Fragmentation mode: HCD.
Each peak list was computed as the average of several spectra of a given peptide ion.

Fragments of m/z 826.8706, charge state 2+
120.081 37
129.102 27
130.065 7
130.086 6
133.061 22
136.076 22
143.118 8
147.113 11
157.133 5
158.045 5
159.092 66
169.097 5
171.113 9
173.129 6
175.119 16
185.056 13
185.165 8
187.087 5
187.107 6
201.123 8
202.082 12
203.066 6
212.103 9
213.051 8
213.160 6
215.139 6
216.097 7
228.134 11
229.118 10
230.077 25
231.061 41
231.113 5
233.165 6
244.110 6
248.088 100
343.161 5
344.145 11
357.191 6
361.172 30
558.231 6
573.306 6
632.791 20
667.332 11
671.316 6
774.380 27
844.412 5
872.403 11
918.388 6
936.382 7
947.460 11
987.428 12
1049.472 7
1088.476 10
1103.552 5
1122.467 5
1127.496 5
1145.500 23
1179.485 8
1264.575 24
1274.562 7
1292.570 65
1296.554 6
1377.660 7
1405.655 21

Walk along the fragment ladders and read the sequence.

The neutral mass calculated from the precursor m/z 826.8706 and charge 2+ is 1651.727 Da.

y ladder, read from the C-terminal end, beginning with water plus a proton (19.018):
y1 133.061: +114.043 = N
y2 248.088: +115.027 = D
y3 361.172: +113.084 = L/I
y(n) 918.388: +557.216 = a gap that this step does not resolve
y(n) 1296.554: +378.166 = a gap that this step does not resolve
Last y ion to MH+: 356.18 = a gap that this step does not resolve

Beginning at a proton (1.007), read the b ions from the N-terminus:
b2 171.113: +170.106 = a gap that may be A + V, or G + L/I (this step gives no order)
b3 357.191: +186.078 = W
b(n) 872.403: +515.212 = a gap that this step does not resolve
b(n) 987.428: +115.025 = D
b(n) 1088.476: +101.048 = T
b(n) 1145.500: +57.024 = G
b(n) 1292.570: +147.070 = F
b(n) 1405.655: +113.085 = L/I
Last b ion to MH+ minus water: 229.07 = a gap that may be D + N (this step gives no order)

Given the precursor mass, the b ion at 872.403 and the y ion at 918.388 break bonds that are 137.05 apart: H

What the steps support is [170.106]W[378.166]HDTGFLDN; they leave the rest open. L is written for L/I.

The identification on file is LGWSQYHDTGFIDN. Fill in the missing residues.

LG accounts for the 170.106 gap (calc. 170.106).
SQY accounts for the 378.166 gap (calc. 378.154).
Total: 1651.727 Da calculated, 1651.727 Da from the precursor.

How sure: 99%
Ion assignments: 133.061 [y1], 248.088 [y2], 361.172 [y3], 918.388 [y8], 1296.554 [y11], 171.113 [b2], 357.191 [b3], 872.403 [b7], 987.428 [b8], 1088.476 [b9], 1145.500 [b10], 1292.570 [b11], 1405.655 [b12], 230.077 [y2-H2O], 231.061 [y2-NH3], 343.161 [y3-H2O], 344.145 [y3-NH3], 1127.496 [b10-H2O], 1274.562 [b11-H2O], 143.118 [a2], 844.412 [a7], 1264.575 [a11], 1377.660 [a12], 201.123 [internal-ID-CO], 216.097 [internal-SQ], 229.118 [internal-ID], 244.110 [internal-GW], 120.081 [immonium F], 136.076 [immonium Y], 159.092 [immonium W]